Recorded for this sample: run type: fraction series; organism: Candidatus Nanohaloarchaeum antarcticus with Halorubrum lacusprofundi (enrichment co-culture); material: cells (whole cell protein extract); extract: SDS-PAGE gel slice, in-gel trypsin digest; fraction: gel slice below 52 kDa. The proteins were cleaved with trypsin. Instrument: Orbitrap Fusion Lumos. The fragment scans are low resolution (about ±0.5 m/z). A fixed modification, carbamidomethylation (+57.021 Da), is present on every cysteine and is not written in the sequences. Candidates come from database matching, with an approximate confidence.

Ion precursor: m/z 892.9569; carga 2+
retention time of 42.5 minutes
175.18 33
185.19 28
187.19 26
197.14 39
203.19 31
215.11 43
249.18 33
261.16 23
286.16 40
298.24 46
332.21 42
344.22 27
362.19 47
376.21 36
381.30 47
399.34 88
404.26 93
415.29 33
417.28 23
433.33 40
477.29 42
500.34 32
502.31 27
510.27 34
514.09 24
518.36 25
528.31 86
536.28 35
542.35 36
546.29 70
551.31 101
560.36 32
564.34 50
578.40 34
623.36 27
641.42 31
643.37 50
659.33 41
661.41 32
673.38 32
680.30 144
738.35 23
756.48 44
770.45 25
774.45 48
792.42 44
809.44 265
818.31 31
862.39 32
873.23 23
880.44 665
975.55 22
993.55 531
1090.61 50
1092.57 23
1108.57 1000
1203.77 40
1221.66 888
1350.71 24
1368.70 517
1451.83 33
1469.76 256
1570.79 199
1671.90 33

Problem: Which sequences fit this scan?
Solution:
* LTTTFLDIAEEFGATR (prob. 0.99)

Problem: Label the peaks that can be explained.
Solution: 175.18 (y1); 187.19 (a2); 197.14 (b2-H2O); 215.11 (b2); 298.24 (b3-H2O); 399.34 (b4-H2O); 404.26 (y4); 417.28 (b4); 536.28 (a5); 546.29 (b5-H2O); 551.31 (y5); 564.34 (b5); 659.33 (b6-H2O); 680.30 (y6); 774.45 (b7-H2O); 809.44 (y7); 862.39 (y8-H2O); 880.44 (y8); 975.55 (y9-H2O); 993.55 (y9); 1090.61 (y10-H2O); 1108.57 (y10); 1203.77 (y11-H2O); 1221.66 (y11); 1350.71 (y12-H2O); 1368.70 (y12); 1451.83 (y13-H2O); 1469.76 (y13); 1570.79 (y14); 1671.90 (y15)

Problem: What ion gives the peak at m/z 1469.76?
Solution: Identity of m/z 1469.76: y13 - the last 13 residues (TFLDIAEEFGATR), charge 1+.